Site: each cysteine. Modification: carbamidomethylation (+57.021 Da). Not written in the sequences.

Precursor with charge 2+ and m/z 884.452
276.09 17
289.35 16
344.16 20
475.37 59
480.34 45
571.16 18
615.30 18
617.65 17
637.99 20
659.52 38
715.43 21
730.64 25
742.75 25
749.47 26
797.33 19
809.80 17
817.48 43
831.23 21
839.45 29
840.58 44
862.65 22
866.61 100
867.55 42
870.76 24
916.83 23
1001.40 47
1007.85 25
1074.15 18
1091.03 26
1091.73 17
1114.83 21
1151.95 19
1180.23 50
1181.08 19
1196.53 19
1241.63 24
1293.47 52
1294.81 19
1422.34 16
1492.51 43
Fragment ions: 276.09 -> y2 +TR, 475.37 -> y4 +QA, 659.52 -> y6 +AL, 730.64 -> y7 +A, 817.48 -> y8 +S, 1001.40 -> y10 +AL, 1114.83 -> y11 +L, 1293.47 -> b12, 1492.51 -> b14 +QA, 749.47 -> b6-H2O, 1091.73 -> b10-H2O
Match: [Acetyl]-M[Oxidation]YDSVLALSAALQATR
Reliability: high, 85%
Also possible: something unlisted (very low, 15%)
Chemical formula: C76H126N20O26S
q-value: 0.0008
From protein: Claudin-7 (CLDN7, O95471)
Organism: Homo sapiens
Neutral mass: 1766.889 Da
Residues the ladder does not order: M1-V5, A7-L8, A11-L12, Q13-A14, T15-R16

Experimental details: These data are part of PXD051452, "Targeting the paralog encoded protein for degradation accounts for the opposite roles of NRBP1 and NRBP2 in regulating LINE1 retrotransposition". Origin (species): Homo sapiens. Recorded for this sample: strain: MCF-7; material: cells; extract: immunoprecipitate, in-gel trypsin digest. Peptides were generated by digestion with trypsin. Expect fragment mass errors of up to 0.5 m/z.